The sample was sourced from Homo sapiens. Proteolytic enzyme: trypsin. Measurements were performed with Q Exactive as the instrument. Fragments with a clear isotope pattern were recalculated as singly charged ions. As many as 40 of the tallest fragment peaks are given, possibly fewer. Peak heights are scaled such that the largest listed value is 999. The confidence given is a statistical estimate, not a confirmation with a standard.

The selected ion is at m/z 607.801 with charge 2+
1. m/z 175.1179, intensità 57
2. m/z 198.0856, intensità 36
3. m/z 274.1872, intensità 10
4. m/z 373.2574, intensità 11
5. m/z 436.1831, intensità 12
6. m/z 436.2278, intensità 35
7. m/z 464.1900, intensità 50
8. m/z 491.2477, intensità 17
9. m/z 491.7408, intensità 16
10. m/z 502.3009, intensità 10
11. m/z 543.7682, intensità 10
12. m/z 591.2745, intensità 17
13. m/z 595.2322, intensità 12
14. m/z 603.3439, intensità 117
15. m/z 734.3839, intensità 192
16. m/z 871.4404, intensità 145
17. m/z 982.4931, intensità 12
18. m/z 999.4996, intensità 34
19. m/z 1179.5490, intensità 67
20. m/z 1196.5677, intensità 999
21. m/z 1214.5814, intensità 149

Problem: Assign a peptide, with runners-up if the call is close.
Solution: QSQHMTEVVR
Confidence: 0.99

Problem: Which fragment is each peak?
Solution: {"175.1179": "y1+", "198.0856": "b2-H2O+", "274.1872": "y2+", "373.2574": "y3+", "436.2278": "y7++", "464.1900": "b4-NH3+", "491.2477": "y8-H2O++", "491.7408": "y8-NH3++", "502.3009": "y4+", "543.7682": "y9++", "595.2322": "b5-NH3+", "603.3439": "y5+", "734.3839": "y6+", "871.4404": "y7+", "999.4996": "y8+"}

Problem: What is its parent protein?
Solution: Cellular tumor antigen p53 (TP53, P04637), residues 165 to 174.